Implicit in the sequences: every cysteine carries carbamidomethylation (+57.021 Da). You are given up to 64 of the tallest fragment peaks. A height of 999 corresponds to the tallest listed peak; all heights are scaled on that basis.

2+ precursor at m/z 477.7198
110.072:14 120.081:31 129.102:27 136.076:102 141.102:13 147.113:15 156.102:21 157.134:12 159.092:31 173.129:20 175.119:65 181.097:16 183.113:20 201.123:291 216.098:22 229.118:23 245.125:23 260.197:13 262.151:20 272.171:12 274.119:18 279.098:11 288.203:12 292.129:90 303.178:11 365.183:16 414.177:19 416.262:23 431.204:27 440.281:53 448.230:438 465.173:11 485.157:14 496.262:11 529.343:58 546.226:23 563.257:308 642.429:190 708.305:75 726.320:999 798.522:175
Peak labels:
  175.119 y1
  262.151 y2
  448.230 y3
  563.257 y4
  726.320 y5
  229.118 b2
  245.125 y2-17
  431.204 y3-17
  546.226 y4-17
  708.305 y5-18
  201.123 a2
  274.119 WS internal
  279.098 YD internal
  136.076 imm(Y)
  159.092 imm(W)
Leading candidate: DIYDWSR (99%)
Mods: none
Calculated monoisotopic mass: 953.4243 Da
Error: +0.8 ppm
Intensity explained: 73%
Bond coverage: 5 of 6
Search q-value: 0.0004
Observed mass: 953.425 Da

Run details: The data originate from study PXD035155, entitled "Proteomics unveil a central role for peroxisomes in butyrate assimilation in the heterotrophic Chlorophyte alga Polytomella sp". The specimen is from Polytomella sp. SAG 198.80. The sample: strain: SAG 198.80; material: cells; medium: HBP medium with butyrate (1 gC/L); time: exponential growth phase. Protein digestion was performed with trypsin. Tandem mass spectra were obtained on Q Exactive HF.